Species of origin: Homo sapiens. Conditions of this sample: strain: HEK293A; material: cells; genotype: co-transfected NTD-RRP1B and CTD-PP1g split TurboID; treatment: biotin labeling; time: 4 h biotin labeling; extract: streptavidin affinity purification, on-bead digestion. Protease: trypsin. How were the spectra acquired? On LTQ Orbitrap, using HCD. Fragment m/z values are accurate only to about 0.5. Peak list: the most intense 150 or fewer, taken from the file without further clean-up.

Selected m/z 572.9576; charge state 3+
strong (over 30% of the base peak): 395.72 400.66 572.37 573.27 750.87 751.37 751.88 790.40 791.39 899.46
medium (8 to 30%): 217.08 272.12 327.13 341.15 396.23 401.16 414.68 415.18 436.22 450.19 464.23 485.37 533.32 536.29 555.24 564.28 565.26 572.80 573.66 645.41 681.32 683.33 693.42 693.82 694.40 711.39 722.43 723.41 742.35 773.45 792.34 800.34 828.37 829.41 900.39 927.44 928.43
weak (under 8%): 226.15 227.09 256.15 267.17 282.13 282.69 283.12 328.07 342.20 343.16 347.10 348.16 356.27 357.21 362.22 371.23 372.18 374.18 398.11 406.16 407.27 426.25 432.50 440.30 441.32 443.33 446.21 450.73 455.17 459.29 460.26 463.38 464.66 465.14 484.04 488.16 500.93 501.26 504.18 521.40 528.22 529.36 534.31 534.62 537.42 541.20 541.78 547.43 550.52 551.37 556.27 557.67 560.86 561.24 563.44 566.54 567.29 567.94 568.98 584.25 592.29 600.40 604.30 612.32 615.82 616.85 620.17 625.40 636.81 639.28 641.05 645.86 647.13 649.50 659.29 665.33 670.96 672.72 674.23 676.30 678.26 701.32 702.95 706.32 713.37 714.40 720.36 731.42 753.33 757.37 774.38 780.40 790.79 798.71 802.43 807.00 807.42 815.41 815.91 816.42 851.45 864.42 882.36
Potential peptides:
#1 SEGGHRGFVPEKNFR: 0.99
Modified residues: none | Error: +1.0 ppm | Matched intensity: 29% | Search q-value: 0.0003 | From protein: Thyroid hormone receptor-associated protein 3 (THRAP3, Q9Y2W1) | Position in protein: 508-522
Assigned peaks:
| m/z | ion |
|---|---|
| 217.08 | b2 |
| 341.15 | b7++ |
| 395.72 | y6++ |
| 414.68 | b8++ |
| 436.22 | y3 |
| 450.19 | b5-H2O |
| 464.23 | b9++ |
| 564.28 | y4 |
| 565.26 | y4 isotope |
| 681.32 | b7 |
| 693.42 | y5 |
| 693.82 | y11++ |
| 722.43 | y12++ |
| 750.87 | y13++ |
| 790.40 | y6 |
| 828.37 | b8 |
| 829.41 | b8 isotope |
| 927.44 | b9 |
| 928.43 | b9 isotope |